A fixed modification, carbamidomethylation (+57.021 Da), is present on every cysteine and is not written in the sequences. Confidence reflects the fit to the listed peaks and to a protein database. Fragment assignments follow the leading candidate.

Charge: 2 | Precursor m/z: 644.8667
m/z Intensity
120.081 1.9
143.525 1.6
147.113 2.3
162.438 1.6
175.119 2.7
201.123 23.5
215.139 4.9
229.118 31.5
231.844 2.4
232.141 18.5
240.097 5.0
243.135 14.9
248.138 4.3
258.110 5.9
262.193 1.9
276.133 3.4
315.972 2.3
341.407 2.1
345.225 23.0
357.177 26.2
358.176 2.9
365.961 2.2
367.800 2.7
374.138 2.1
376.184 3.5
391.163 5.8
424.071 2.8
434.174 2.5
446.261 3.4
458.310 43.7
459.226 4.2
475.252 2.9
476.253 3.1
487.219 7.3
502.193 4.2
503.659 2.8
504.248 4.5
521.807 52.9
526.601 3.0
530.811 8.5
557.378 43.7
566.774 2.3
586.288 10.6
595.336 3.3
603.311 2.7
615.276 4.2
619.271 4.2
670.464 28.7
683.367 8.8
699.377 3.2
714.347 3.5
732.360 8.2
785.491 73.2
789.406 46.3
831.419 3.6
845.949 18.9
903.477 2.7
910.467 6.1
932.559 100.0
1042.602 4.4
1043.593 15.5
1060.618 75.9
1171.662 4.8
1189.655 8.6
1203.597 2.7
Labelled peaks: 175.119: y1, 232.141: y2, 345.225: y3, 458.310: y4, 557.378: y5, 670.464: y6, 785.491: y7, 932.559: y8, 1060.618: y9, 530.811: y9^2+, 1189.655: y10, 595.336: y10^2+, 229.118: b2, 357.177: b3, 504.248: b4, 619.271: b5, 732.360: b6, 831.419: b7, 1042.602: y9-18, 1043.593: y9-17, 521.807: y9-18^2+, 1171.662: y10-18, 487.219: b4-17, 714.347: b6-18, 201.123: a2, 476.253: a4, 240.097: int(EQ-18), 248.138: int(QF-28), 258.110: int(EQ), 276.133: int(QF), 391.163: int(QFD), 120.081: imm F
Candidate sequences:
1. VEQFDLVILGR	0.99
PTMs: none; Formula: C59H97N15O17; Precursor error: +0.1 ppm; Intensity explained: 78%; Bonds covered: 10 of 10; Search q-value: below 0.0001; Protein's organism: Ferrimicrobium acidiphilum; Precursor neutral mass: 1287.719 Da; Order taken from the database: none

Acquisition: Sample organism: Ferrimicrobium acidiphilum DSM 19497. Sample conditions: strain: DSM 19497; material: cells. Proteolysis: trypsin. Setup: Orbitrap Fusion, HCD.